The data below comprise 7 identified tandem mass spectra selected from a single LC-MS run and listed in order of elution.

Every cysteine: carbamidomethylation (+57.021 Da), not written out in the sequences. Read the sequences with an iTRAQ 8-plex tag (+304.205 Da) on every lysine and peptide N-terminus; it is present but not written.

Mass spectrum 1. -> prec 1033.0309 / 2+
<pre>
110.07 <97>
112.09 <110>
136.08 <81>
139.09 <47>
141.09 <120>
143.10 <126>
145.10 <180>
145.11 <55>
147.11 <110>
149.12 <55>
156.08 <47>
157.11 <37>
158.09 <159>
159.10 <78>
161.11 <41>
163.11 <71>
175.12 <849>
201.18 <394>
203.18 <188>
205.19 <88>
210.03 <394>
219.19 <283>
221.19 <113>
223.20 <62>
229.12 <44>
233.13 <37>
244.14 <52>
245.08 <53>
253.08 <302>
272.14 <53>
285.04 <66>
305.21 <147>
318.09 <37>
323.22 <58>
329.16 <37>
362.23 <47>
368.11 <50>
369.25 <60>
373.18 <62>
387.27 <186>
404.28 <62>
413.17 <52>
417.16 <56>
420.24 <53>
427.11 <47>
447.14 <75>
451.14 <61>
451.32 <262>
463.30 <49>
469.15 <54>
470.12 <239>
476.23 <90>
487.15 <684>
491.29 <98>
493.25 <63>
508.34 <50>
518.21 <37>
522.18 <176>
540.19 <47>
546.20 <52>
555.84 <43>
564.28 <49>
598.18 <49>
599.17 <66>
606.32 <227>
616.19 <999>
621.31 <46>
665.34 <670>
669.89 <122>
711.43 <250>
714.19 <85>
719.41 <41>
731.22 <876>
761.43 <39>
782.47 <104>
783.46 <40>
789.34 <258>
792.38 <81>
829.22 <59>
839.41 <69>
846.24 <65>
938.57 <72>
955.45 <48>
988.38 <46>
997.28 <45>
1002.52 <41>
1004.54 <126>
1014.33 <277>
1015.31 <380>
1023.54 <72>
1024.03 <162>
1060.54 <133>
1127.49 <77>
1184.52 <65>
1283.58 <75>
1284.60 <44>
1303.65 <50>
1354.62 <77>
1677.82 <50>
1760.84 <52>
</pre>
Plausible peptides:
  WDGEYGDGVAPYK (90%)
Chemical formula: C81[13C]14H137N21[15N]2O28
Calculated monoisotopic mass: 2064.0414 Da
Precursor error: +2.8 ppm
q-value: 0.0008
From protein: Putative hemocyte protein-glutamine gamma-glutamyltransferase (C7M84_020447, A0A3R7PCW4)
Precursor neutral mass: 2064.047 Da
Explained peaks: y1 (451.32), y3 (711.43), y4 (782.47), y6 (938.57), b1 (491.29), b2 (606.32), b4 (792.38), b5 (955.45), b7 (1127.49), b8 (1184.52), b9 (1283.58), b10 (1354.62), a1 (463.30), prec-H2O++ (1024.03), immonium Y (136.08)

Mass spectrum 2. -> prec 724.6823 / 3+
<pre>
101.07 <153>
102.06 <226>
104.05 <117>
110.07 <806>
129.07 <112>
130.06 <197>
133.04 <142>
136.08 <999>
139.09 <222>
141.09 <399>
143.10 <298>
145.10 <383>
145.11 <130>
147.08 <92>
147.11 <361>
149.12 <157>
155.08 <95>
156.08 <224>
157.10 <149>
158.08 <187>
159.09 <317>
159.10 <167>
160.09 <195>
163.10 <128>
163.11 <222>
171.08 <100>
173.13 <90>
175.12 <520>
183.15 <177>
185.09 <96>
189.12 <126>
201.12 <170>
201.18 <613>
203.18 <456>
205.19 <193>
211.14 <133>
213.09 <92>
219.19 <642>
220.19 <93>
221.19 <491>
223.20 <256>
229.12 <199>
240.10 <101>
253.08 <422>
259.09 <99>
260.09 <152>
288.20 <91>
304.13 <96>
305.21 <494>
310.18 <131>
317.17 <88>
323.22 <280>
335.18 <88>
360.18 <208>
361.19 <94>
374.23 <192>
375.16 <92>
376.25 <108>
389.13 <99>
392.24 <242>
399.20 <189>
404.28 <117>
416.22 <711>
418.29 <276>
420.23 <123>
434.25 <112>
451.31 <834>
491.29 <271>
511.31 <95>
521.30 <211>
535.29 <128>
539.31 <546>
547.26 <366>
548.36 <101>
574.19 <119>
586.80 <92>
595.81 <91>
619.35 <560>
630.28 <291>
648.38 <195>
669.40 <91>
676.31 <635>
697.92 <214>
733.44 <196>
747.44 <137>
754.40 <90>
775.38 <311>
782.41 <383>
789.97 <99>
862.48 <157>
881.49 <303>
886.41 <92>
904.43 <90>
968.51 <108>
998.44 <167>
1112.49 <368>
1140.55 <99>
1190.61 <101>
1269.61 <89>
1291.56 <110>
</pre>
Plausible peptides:
  WQYVSGDEQVEMPGSR (99%)
Chemical formula: C87[13C]7H142N25[15N]O31S
Calculated monoisotopic mass: 2171.0260 Da
Precursor error: -0.4 ppm
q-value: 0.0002
Precursor neutral mass: 2171.025 Da
Explained peaks: y1 (175.12), y3++ (160.09), y4 (416.22), y5 (547.26), y6 (676.31), y7 (775.38), y12 (1291.56), b1 (491.29), b2 (619.35), b3 (782.41), b4 (881.49), b5 (968.51), b7 (1140.55), b8 (1269.61), y4-NH3 (399.20), y8-NH3 (886.41), a3 (754.40), internal SGD (260.09), internal SGDE (389.13), immonium Q (101.07), immonium E (102.06), immonium M (104.05), immonium Y (136.08), immonium W (159.09)

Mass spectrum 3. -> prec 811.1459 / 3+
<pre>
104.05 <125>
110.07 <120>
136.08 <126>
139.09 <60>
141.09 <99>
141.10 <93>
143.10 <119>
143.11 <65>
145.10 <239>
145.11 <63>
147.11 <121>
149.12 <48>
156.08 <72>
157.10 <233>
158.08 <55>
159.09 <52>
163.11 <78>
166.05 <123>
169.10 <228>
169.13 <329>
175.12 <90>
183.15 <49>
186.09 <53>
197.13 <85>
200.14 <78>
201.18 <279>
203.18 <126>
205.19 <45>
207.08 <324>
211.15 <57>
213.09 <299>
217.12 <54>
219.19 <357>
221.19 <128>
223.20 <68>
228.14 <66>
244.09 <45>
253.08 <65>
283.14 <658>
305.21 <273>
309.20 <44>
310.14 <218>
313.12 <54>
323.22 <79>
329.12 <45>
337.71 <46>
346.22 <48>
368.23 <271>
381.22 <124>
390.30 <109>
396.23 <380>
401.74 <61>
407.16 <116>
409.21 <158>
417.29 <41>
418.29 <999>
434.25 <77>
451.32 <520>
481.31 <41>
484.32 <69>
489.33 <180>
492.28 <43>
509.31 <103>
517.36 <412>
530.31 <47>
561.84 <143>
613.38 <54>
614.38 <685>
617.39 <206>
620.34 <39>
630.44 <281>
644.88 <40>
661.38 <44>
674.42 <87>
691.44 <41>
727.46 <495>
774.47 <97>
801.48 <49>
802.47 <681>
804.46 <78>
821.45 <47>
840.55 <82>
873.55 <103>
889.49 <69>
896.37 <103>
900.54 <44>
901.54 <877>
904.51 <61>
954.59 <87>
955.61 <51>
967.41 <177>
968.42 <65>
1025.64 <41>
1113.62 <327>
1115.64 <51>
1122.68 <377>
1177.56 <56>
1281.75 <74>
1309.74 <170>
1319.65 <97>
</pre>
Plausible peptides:
  IAQGQVPDPVPANIIYK (99%)
Chemical formula: C98[13C]14H183N27[15N]2O30
Calculated monoisotopic mass: 2430.4096 Da
Precursor error: +2.6 ppm
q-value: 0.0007
From protein: Protein phosphatase 1E (C7M84_001077, A0A423TUP9)
Precursor neutral mass: 2430.416 Da
Explained peaks: y1 (451.32), y2 (614.38), y3 (727.46), y4 (840.55), y5 (954.59), y6 (1025.64), y7 (1122.68), y7++ (561.84), b1 (418.29), b2 (489.33), b3 (617.39), b4 (674.42), b5 (802.47), b6 (901.54), b8 (1113.62), b10 (1309.74), a1 (390.30), a6 (873.55), internal PAN (283.14), internal PDP (310.14), internal PANI (396.23), internal VPDP (409.21), internal PANII (509.31), immonium Y (136.08)

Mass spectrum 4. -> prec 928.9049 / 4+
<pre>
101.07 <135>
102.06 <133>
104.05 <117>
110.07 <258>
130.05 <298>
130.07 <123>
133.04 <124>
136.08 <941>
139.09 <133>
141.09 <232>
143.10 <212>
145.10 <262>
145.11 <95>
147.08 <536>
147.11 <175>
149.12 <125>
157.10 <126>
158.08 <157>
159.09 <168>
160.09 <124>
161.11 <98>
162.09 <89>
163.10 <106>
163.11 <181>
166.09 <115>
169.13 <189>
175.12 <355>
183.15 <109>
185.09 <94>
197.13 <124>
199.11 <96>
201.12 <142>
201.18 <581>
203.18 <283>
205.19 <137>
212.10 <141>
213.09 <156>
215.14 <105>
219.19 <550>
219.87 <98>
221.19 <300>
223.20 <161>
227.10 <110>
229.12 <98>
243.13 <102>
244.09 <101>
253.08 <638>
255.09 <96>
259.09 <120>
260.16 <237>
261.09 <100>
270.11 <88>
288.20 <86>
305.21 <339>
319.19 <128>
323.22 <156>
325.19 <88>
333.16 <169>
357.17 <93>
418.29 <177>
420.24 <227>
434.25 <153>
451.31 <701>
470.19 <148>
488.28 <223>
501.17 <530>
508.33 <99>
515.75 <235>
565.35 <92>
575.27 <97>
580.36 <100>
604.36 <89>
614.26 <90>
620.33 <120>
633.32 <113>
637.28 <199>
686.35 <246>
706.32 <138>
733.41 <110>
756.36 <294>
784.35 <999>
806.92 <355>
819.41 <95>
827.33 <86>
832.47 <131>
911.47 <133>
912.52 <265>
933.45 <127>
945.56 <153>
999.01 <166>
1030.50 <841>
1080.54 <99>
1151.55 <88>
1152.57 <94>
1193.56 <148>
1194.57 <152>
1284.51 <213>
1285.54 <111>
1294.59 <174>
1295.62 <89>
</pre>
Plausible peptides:
  DCGFPCQDIYDPVCGSDGATYPNLCELER (90%)
Chemical formula: C149[13C]7H234N41[15N]O55S4
Calculated monoisotopic mass: 3711.5893 Da
Precursor error: +0.3 ppm
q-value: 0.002
From protein: Kazal-type serine proteinase inhibitor 2 (C7M84_018493, A0A423SHI2)
Precursor neutral mass: 3711.590 Da
Explained peaks: y1 (175.12), y5 (706.32), y6 (819.41), y7 (933.45), y8 (1030.50), y8++ (515.75), y9 (1193.56), y10 (1294.59), b1 (420.24), b3 (637.28), b4 (784.35), b8 (1284.51), a4 (756.36), internal DGA (244.09), internal PNL (325.19), internal PCQD (501.17), internal PCQDI (614.26), immonium Q (101.07), immonium E (102.06), immonium C(cam) (133.04), immonium Y (136.08), y9 M+1 (1194.57)

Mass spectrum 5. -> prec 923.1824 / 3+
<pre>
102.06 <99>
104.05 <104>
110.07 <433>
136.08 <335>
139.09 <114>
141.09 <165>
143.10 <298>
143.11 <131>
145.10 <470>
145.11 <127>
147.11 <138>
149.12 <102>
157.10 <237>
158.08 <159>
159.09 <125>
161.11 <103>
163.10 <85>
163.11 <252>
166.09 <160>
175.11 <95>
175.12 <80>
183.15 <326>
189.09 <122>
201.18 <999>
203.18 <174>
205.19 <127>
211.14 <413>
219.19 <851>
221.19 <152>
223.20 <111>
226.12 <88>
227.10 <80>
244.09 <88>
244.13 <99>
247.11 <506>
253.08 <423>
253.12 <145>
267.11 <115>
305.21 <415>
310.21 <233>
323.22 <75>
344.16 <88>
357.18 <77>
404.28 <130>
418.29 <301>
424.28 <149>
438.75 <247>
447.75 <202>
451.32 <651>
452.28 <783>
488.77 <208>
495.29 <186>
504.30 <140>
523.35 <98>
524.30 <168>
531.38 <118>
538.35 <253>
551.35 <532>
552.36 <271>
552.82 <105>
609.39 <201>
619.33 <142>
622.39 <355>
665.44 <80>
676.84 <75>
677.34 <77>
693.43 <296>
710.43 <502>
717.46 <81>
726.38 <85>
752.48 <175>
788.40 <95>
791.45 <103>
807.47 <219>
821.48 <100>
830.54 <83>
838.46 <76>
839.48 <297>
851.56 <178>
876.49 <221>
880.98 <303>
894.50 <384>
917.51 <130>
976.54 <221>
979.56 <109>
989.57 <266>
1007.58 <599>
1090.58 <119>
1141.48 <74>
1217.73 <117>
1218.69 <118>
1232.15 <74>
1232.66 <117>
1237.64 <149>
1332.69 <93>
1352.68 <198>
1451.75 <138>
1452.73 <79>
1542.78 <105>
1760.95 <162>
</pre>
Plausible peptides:
  FVAANSLPLVVDFNHETASK (99%)
Chemical formula: C112[13C]14H199N31[15N]2O36
Calculated monoisotopic mass: 2766.5166 Da
Precursor error: +3.2 ppm
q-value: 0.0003
Precursor neutral mass: 2766.525 Da
Explained peaks: y1 (451.32), y2 (538.35), y3 (609.39), y4 (710.43), y5 (839.48), y6 (976.54), y6++ (488.77), y7 (1090.58), y8 (1237.64), y8++ (619.33), y9 (1352.68), y9++ (676.84), y10 (1451.75), y10++ (726.38), y13 (1760.95), y13++ (880.98), b1 (452.28), b2 (551.35), b3 (622.39), b4 (693.43), b5 (807.47), b6 (894.50), b7 (1007.58), b9 (1217.73), y5-H2O (821.48), b6-H2O (876.49), b7-H2O (989.57), a1 (424.28), a2 (523.35), prec-NH3+++ (917.51), internal PLV (310.21), internal AANS (344.16), internal PLVVD (524.30), immonium E (102.06), immonium H (110.07), y9++ M+1 (677.34)

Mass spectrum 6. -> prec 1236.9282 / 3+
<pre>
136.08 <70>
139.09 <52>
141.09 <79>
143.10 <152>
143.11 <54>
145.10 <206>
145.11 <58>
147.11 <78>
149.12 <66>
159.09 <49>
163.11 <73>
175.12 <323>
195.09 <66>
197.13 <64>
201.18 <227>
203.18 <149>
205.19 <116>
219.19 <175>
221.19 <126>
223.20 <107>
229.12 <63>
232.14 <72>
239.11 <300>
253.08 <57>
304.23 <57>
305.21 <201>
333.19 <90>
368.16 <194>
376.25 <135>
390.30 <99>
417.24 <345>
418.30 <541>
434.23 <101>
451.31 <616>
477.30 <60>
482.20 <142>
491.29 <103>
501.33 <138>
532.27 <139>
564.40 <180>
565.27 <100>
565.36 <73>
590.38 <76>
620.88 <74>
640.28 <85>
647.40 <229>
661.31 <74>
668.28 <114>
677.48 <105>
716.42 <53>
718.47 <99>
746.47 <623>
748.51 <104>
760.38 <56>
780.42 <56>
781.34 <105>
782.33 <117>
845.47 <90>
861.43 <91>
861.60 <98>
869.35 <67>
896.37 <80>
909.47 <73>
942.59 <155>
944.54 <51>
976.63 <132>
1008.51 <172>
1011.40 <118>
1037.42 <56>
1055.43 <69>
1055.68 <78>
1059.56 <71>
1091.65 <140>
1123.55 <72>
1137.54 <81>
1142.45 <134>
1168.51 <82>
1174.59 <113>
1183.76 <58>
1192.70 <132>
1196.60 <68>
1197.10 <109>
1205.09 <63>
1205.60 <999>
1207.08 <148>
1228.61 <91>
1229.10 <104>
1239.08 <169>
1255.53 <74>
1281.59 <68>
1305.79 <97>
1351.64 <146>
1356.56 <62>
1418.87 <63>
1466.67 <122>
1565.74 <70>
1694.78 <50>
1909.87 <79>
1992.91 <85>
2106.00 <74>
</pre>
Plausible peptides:
  ATLGVPVLQGYGLTETCGCATLMDDTDMTTGR (99%)
Chemical formula: C147[13C]7H254N41[15N]O55S4
Calculated monoisotopic mass: 3707.7458 Da
Precursor error: +4.6 ppm
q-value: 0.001
From protein: long-chain-fatty-acid--CoA ligase (C7M84_021341, A0A3R7PWQ1)
Precursor neutral mass: 3707.763 Da
Explained peaks: y1 (175.12), y2 (232.14), y3 (333.19), y4 (434.23), y5 (565.27), y7 (781.34), y8 (896.37), y9 (1011.40), y10 (1142.45), y11 (1255.53), y12 (1356.56), b1 (376.25), b2 (477.30), b3 (590.38), b4 (647.40), b5 (746.47), b7 (942.59), b8 (1055.68), a5 (718.47), immonium Y (136.08)

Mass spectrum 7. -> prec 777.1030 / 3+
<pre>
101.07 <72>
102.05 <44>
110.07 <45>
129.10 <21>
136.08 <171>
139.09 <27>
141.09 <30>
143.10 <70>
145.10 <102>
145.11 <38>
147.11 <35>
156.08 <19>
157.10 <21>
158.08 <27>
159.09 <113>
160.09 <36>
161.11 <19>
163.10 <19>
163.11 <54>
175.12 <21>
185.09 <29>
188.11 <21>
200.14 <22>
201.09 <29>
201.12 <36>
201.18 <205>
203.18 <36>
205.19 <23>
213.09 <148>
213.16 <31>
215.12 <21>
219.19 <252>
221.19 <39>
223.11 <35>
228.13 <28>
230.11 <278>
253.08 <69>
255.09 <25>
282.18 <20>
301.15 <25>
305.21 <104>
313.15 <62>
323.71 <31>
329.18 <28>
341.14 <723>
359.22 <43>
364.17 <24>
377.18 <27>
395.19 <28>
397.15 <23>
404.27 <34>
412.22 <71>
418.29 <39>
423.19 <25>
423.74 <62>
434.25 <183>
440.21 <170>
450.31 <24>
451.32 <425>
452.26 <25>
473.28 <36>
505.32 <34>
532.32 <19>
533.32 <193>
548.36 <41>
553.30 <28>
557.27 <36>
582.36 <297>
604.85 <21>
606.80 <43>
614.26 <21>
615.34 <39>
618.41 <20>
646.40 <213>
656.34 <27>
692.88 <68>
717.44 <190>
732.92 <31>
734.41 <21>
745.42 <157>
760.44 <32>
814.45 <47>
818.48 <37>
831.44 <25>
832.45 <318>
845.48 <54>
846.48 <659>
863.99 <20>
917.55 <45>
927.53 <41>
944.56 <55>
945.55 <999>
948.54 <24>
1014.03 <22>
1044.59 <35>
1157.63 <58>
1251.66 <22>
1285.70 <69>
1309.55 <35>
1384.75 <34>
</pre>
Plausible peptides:
  EVLAEVPDQVLSYMK (99%)
Chemical formula: C91[13C]14H173N23[15N]2O31S
Calculated monoisotopic mass: 2328.2860 Da
Precursor error: +0.5 ppm
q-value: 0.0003
Precursor neutral mass: 2328.287 Da
Explained peaks: y1 (451.32), y2 (582.36), y3 (745.42), y4 (832.45), y6 (1044.59), y9++ (692.88), b1 (434.25), b2 (533.32), b3 (646.40), b4 (717.44), b5 (846.48), b6 (945.55), b8 (1157.63), b9 (1285.70), b10 (1384.75), y4-H2O (814.45), b6-H2O (927.53), a2 (505.32), a3 (618.41), a6 (917.55), internal PD-CO (185.09), internal QV-CO (200.14), internal AE (201.09), internal LS (201.12), internal PD (213.09), internal VL (213.16), internal QV (228.13), internal PDQ (341.14), internal VPDQ (440.21), internal PDQVL (553.30), immonium Q (101.07), immonium E (102.05), immonium Y (136.08)

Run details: organism=Penaeus vannamei. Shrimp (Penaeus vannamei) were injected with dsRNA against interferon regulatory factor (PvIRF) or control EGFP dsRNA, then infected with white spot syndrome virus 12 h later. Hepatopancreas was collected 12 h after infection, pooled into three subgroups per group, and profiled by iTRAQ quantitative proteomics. Recorded for this sample: material: hepatopancreas; treatment: white spot syndrome virus infection; time: 12 h post infection. The sample was digested using trypsin. Acquired on Q Exactive HF.